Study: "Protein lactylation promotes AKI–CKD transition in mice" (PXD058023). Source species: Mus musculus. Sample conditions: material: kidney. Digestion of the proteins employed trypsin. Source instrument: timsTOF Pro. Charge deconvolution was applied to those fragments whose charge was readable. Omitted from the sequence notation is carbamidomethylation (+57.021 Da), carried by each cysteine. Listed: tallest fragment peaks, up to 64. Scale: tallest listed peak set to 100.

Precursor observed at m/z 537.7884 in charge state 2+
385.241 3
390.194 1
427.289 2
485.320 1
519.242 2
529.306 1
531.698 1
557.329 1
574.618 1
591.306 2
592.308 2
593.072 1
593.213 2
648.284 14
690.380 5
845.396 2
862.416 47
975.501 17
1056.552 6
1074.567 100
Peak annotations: 390.194 = y3; 427.289 = b3; 519.242 = y4; 648.284 = y5; 845.396 = y6-17; 862.416 = y6; 975.501 = y7; 1074.567 = parent
Sequence: VLK[hydroxyisobutyryl]EENEK
P(correct): 0.90
Modifications: hydroxyisobutyrylation on K3; Formula: C46H79N11O18; Precursor mass error: +1.7 ppm; Intensity explained: 87%; Backbone bonds with an ion: 5 of 7; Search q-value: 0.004; Source protein: Cingulin-like protein 1 (Cgnl1, Q6AW69); Observed mass: 1073.562 Da; Order not shown by the fragments: N6-K8